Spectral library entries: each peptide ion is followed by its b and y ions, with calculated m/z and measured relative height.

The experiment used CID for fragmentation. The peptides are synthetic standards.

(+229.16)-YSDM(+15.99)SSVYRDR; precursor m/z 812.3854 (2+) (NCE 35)
(595.292; 100) = b3
(725.330; 69) = b10^2
(795.411; 15) = y6
(1029.478; 31) = y8
(1449.652; 46) = b10

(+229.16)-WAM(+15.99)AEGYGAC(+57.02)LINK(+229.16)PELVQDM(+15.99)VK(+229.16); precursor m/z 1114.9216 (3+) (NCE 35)
(376.276; 12) = y1
(416.250; 12) = b1
(487.287; 12) = b2
(622.380; 25) = y3
(830.989; 12) = y10^2
(834.402; 25) = b5
(888.010; 25) = y11^2
(1020.526; 100) = b14^2
(1054.487; 25) = b7
(1077.618; 25) = y7
(1081.110; 12) = y14^2
(1145.139; 12) = y16^2
(1190.116; 12) = b17^2
(1239.650; 62) = b18^2
(1255.182; 50) = y18^2
(1303.713; 62) = y9
(1355.221; 12) = y20^2
(1361.193; 50) = b20^2
(1455.660; 12) = b11
(1464.258; 12) = y22^2
(1484.245; 12) = b22^2
(1568.744; 12) = b12

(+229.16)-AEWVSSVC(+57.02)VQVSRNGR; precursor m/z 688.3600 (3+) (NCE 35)
(232.140; 9) = y2
(301.207; 17) = b1
(344.696; 22) = y6^2
(346.183; 13) = y3
(430.250; 43) = b2
(458.260; 17) = y8^2
(502.284; 4) = y4
(538.275; 13) = y9^2
(587.809; 22) = y10^2
(589.316; 22) = y5
(616.329; 65) = b3
(631.325; 17) = y11^2
(674.841; 30) = y12^2
(715.398; 57) = b4
(724.375; 17) = y13^2
(802.430; 26) = b5
(816.443; 22) = y7
(817.415; 100) = y14^2
(859.448; 39) = b13^2
(881.936; 65) = y15^2
(889.462; 39) = b6
(915.512; 9) = y8
(916.470; 30) = b14^2
(944.980; 74) = b15^2
(988.530; 22) = b7
(1075.542; 4) = y9
(1148.561; 13) = b8
(1247.629; 4) = b9

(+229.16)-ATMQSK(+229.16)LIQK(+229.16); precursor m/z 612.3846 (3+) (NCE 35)
(301.207; 15) = b1
(309.213; 1) = y3^2
(376.276; 48) = y1
(402.255; 13) = b2
(504.334; 54) = y2
(533.295; 13) = b3
(544.384; 28) = y5^2
(553.326; 100) = b6^2
(587.900; 34) = y6^2
(617.418; 15) = y3
(651.929; 13) = y7^2
(661.354; 11) = b4
(666.410; 78) = b8^2
(717.449; 30) = y8^2
(730.502; 88) = y4
(748.386; 6) = b5
(767.973; 63) = y9^2
(1087.760; 1) = y5
(1105.644; 2) = b6
(1174.792; 7) = y6
(1218.728; 1) = b7
(1302.851; 2) = y7
(1331.812; 3) = b8

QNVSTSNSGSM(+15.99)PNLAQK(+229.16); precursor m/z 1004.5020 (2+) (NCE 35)
(342.177; 2) = b3
(376.276; 56) = y1
(429.209; 2) = b4
(504.334; 31) = y2
(530.257; 16) = b5
(575.371; 25) = y3
(617.289; 11) = b6
(639.340; 6) = y10^2
(688.456; 28) = y4
(696.361; 6) = y11^2
(731.332; 81) = b7
(739.877; 4) = y12^2
(790.401; 10) = y13^2
(802.498; 16) = y5
(818.364; 99) = b8
(833.917; 4) = y14^2
(875.385; 26) = b9
(883.451; 5) = y15^2
(899.551; 80) = y6
(940.473; 85) = y16^2
(962.417; 33) = b10
(1046.587; 15) = y7
(1109.453; 38) = b11
(1133.619; 6) = y8
(1190.640; 14) = y9
(1206.505; 2) = b12
(1277.672; 100) = y10
(1320.548; 3) = b13
(1391.715; 9) = y11
(1433.633; 22) = b14
(1478.747; 8) = y12
(1504.670; 18) = b15
(1632.728; 21) = b16

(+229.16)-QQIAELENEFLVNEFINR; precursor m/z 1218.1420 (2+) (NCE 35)
(358.229; 16) = b1
(402.246; 4) = y3
(486.287; 63) = b2
(549.314; 31) = y4
(599.371; 59) = b3
(670.409; 53) = b4
(678.357; 12) = y5
(792.400; 56) = y6
(799.451; 100) = b5
(891.468; 44) = y7
(912.535; 58) = b6
(1004.552; 36) = y8
(1041.578; 71) = b7
(1151.621; 67) = y9
(1155.621; 29) = b8
(1280.663; 25) = y10
(1284.663; 53) = b9
(1394.706; 78) = y11
(1431.732; 42) = b10
(1523.749; 55) = y12
(1544.816; 40) = b11
(1636.833; 64) = y13
(1643.884; 39) = b12
(1757.927; 9) = b13
(1765.875; 35) = y14
(1836.913; 65) = y15
(1886.970; 12) = b14
(1949.997; 23) = y16

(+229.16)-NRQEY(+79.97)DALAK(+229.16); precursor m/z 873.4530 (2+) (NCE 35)
(344.213; 3) = b1
(376.276; 28) = y1
(447.313; 19) = y2
(500.314; 11) = b2
(558.240; 1) = b6^2
(560.397; 8) = y3
(593.758; 3) = b7^2
(628.373; 8) = b3
(631.434; 100) = y4
(650.300; 3) = b8^2
(685.819; 1) = b9^2
(701.850; 8) = y9^2
(746.461; 13) = y5
(757.415; 21) = b4
(989.491; 14) = y6
(1000.445; 3) = b5
(1115.472; 76) = b6
(1118.533; 4) = y7
(1186.509; 6) = b7
(1246.592; 2) = y8
(1299.593; 11) = b8
(1370.630; 16) = b9
(1402.693; 3) = y9

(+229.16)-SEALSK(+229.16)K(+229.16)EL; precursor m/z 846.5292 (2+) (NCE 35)
(317.202; 4) = b1
(446.245; 16) = b2
(488.334; 2) = y4^2
(517.282; 14) = b3
(531.850; 5) = y5^2
(537.832; 2) = b6^2
(588.392; 5) = y6^2
(618.402; 12) = y3
(623.910; 15) = y7^2
(630.366; 15) = b4
(688.432; 3) = y8^2
(716.461; 42) = b7^2
(717.398; 11) = b5
(780.982; 100) = b8^2
(975.660; 9) = y4
(1062.692; 21) = y5
(1074.656; 8) = b6
(1175.776; 9) = y6
(1246.813; 16) = y7
(1375.856; 4) = y8

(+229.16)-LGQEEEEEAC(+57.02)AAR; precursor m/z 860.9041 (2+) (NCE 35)
(317.193; 5) = y3
(343.254; 33) = b1
(400.276; 16) = b2
(477.224; 8) = y4
(528.334; 29) = b3
(532.719; 2) = y9^2
(548.261; 100) = y5
(657.377; 64) = b4
(677.304; 63) = y6
(689.781; 2) = y12^2
(786.419; 73) = b5
(806.346; 57) = y7
(915.462; 81) = b6
(935.389; 46) = y8
(1044.505; 75) = b7
(1064.431; 52) = y9
(1173.547; 91) = b8
(1193.474; 28) = y10
(1244.584; 40) = b9
(1321.532; 8) = y11
(1378.554; 73) = y12
(1404.615; 19) = b10
(1475.652; 18) = b11
(1546.689; 29) = b12

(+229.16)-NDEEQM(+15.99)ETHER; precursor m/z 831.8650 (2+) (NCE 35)
(459.240; 100) = b2
(542.268; 25) = y4
(588.283; 25) = b3
(717.325; 50) = b4
(1204.490; 50) = y9

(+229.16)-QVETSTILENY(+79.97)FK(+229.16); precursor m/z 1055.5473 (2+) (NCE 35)
(358.229; 25) = b1
(376.276; 37) = y1
(457.297; 24) = b2
(523.344; 18) = y2
(561.775; 2) = y6^2
(586.340; 55) = b3
(618.317; 2) = y7^2
(668.841; 3) = y8^2
(687.387; 29) = b4
(712.357; 4) = y9^2
(766.374; 22) = y3
(774.419; 24) = b5
(827.402; 5) = y11^2
(875.467; 37) = b6
(876.937; 12) = y12^2
(880.417; 63) = y4
(988.551; 88) = b7
(1009.459; 15) = y5
(1101.635; 46) = b8
(1122.543; 100) = y6
(1230.678; 51) = b9
(1235.627; 29) = y7
(1336.675; 27) = y8
(1344.721; 16) = b10
(1423.707; 26) = y9
(1524.755; 36) = y10
(1587.750; 11) = b11
(1653.797; 10) = y11
(1734.819; 22) = b12
(1752.866; 17) = y12

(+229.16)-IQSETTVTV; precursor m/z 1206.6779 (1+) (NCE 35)
(343.254; 1) = b1
(471.313; 7) = b2
(558.345; 5) = b3
(687.387; 24) = b4
(788.435; 24) = b5
(889.483; 55) = b6
(988.551; 100) = b7
(1089.599; 55) = b8

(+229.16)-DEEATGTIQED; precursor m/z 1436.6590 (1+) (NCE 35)
(474.240; 11) = b2
(603.282; 46) = b3
(674.319; 39) = b4
(775.367; 35) = b5
(832.389; 28) = b6
(834.384; 1) = y8
(933.436; 78) = b7
(1046.520; 63) = b8
(1092.469; 3) = y10
(1174.579; 84) = b9
(1303.621; 100) = b10